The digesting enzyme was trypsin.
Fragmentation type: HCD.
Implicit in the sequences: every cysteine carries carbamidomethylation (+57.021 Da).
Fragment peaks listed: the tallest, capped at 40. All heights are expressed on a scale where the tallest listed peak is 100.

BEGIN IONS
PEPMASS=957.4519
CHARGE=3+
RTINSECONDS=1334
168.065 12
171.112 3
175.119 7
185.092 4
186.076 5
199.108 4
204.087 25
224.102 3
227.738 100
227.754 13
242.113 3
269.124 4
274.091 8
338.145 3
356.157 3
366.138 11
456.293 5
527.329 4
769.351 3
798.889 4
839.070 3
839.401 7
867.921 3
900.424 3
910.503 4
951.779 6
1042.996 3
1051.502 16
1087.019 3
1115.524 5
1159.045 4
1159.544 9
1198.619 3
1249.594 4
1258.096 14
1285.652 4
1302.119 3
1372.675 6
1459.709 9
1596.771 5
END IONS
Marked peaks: 175.119: y1 +R; 456.293: y4 +PAL; 527.329: y5 +A; 910.503: y9; 1198.619: y13; 1285.652: y14 +S; 1372.675: y15 +S; 1459.709: y16 +S; 1596.771: y17 +H; 798.889: y17²⁺; 1051.502: y22²⁺; 1087.019: y23²⁺ +A; 1115.524: y24²⁺ +G; 1159.045: y25²⁺ +S; 1258.096: y27²⁺ +PT; 900.424: y29³⁺ +PS; 269.124: b4; 356.157: b5 +S; 769.351: b10; 1042.996: y22-NH3²⁺; 1249.594: y27-NH3²⁺; 338.145: b5-H2O; 951.779: precursor-NH3³⁺; 224.102: internal GPS-H2O; 242.113: internal GPS; 1159.544: y25²⁺+i
Candidate sequences:
1. GGGPSPTSGAPSPSHHSSSGGSSGPTQAPALR	very likely
Monoisotopic mass: 2869.3339 Da; Error: -0.0 ppm; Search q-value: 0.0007; Measured neutral mass: 2869.334 Da